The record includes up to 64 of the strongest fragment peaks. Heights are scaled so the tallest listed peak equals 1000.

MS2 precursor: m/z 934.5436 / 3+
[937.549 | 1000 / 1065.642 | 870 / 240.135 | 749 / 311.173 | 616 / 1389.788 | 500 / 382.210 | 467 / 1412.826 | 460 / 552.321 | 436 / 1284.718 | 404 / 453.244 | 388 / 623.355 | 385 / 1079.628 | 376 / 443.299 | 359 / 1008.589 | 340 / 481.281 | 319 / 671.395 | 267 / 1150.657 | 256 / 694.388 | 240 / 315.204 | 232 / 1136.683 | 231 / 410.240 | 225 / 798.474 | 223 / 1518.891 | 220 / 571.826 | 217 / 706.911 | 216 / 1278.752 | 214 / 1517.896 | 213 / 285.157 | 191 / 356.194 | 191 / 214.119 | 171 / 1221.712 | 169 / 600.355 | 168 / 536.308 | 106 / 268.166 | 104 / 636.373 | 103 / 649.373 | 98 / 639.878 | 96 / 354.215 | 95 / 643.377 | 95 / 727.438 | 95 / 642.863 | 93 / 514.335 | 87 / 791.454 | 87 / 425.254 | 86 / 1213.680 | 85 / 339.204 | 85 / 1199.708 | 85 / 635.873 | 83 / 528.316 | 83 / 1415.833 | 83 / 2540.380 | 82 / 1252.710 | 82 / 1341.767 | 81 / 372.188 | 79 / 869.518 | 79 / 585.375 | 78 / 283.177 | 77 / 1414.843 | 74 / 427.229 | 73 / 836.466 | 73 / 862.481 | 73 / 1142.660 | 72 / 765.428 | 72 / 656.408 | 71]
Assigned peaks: 1065.642 [y12]; 240.135 [internal AAP]; 311.173 [internal AAAP]; 382.210 [internal PAAAA]; 1284.718 [b14]; 453.244 [internal PAAAAA]; 443.299 [y4]; 481.281 [internal PVAAAA]; 315.204 [a3]; 1136.683 [y13]; 410.240 [internal PVAAA]; 798.474 [y9]; 1518.891 [y18 M+1]; 571.826 [b12^2]; 1278.752 [y15]; 1517.896 [y18]; 285.157 [internal AAAA]; 214.119 [internal AAA]; 536.308 [b11^2]; 268.166 [internal APV]; 639.878 [y15^2]; 727.438 [y8]; 642.863 [b14^2]; 514.335 [y5]; 1213.680 [b13]; 339.204 [internal AAPV]; 869.518 [y10]; 585.375 [y6]; 1142.660 [b12]; 656.408 [b6]
Possible sequences: {"KVDSILSVSAAAAAPAAAAAPVAAAAAAPAKK": 0.90}
Modified residues: none | Formula: C124H213N35O38 | Calculated mass: 2800.5811 Da | Error: +9.9 ppm | Order taken from the database: K1-L6, S7-A11, P15-A17, P21-V22, P29-K32

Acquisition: Source organism: Dictyostelium discoideum. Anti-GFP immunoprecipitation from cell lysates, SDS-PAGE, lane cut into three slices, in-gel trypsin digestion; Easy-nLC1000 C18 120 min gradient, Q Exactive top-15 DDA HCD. Proteolysis was carried out with trypsin. Fragment spectra were generated by HCD and measured on Q Exactive.